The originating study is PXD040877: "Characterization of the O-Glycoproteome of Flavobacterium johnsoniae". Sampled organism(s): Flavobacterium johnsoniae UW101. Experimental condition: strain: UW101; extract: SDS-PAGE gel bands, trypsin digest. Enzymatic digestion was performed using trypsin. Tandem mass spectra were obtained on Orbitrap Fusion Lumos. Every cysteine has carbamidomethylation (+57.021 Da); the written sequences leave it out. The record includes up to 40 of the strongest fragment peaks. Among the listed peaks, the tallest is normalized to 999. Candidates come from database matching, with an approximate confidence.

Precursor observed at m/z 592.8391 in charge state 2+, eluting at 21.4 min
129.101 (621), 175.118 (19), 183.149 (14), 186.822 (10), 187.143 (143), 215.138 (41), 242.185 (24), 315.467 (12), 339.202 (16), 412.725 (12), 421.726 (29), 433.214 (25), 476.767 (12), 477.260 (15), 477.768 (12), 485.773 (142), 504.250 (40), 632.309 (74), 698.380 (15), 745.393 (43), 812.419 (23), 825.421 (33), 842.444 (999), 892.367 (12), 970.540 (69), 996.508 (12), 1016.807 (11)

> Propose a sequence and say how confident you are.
{"TLKPIQASGNR": "confident, 99%"}

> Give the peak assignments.
842.444	y8
187.143	a2
485.773	y9^2+
632.309	y6
970.540	y9
745.393	y7
215.138	b2
504.250	y5
825.421	y8-17
421.726	y8^2+
433.214	y4
242.185	internal LK
175.118	y1
339.202	internal PIQ
477.260	y9-17^2+
412.725	y8-18^2+
476.767	y9-18^2+

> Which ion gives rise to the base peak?
m/z: 842.444 | Ion: y8 | Description: the last 8 residues (PIQASGNR), charge 1+